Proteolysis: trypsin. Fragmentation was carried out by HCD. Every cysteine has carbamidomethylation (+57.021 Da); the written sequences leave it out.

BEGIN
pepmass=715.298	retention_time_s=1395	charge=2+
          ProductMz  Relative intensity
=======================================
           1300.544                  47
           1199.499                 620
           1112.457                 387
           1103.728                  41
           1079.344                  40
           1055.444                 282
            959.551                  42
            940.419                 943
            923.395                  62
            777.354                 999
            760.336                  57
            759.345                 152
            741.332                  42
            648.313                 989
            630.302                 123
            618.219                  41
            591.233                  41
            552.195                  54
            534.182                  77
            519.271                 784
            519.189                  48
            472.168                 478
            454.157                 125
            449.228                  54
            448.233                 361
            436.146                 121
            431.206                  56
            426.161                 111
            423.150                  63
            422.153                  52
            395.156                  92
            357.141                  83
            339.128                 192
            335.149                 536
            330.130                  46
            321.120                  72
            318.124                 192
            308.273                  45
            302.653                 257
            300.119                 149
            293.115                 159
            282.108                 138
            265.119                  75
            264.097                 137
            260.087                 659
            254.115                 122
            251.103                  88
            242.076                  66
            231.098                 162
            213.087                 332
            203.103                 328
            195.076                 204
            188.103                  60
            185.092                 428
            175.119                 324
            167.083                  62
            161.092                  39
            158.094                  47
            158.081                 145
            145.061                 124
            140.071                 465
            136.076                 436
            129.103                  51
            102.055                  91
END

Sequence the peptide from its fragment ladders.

The precursor has m/z 715.298 and charge 2+, which gives a neutral mass of 1428.581 Da.

y-ion ladder, read starting at the C-terminus, from H2O plus a proton (19.018):
y1 175.119: +156.101 = R
y2 335.149: +160.030 = C(+57.02)
y3 448.233: +113.084 = L/I
y4 519.271: +71.038 = A
y5 648.313: +129.042 = E
y6 777.354: +129.041 = E
y7 940.419: +163.065 = Y
y8 1055.444: +115.025 = D
y9 1112.457: +57.013 = G
y10 1199.499: +87.042 = S
y11 1300.544: +101.045 = T
From the final y ion to the whole peptide (MH+): 129.04 = E

This spectrum was matched to ETSGDYEEALCR, which has a computed mass of 1428.583 Da. Note that the steps do not separate L from I.

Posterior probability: 0.99
Peak assignments:
102.055 → a1+
136.076 → Imm-Y
145.061 → internal SG
158.094 → y1-NH3+
175.119 → y1+
203.103 → a2+
213.087 → b2-H2O+
231.098 → b2+
242.076 → internal SGD-H2O
260.087 → internal SGD
265.119 → internal YE-CO
293.115 → internal YE
300.119 → b3-H2O+
330.130 → internal EEA
335.149 → y2+
357.141 → b4-H2O+
422.153 → internal YEE
423.150 → internal SGDY
431.206 → y3-NH3+
448.233 → y3+
472.168 → b5-H2O+
519.271 → y4+
630.302 → y5-H2O+
648.313 → y5+
759.345 → y6-H2O+
777.354 → y6+
923.395 → y7-NH3+
940.419 → y7+
1055.444 → y8+
1112.457 → y9+
1199.499 → y10+
1300.544 → y11+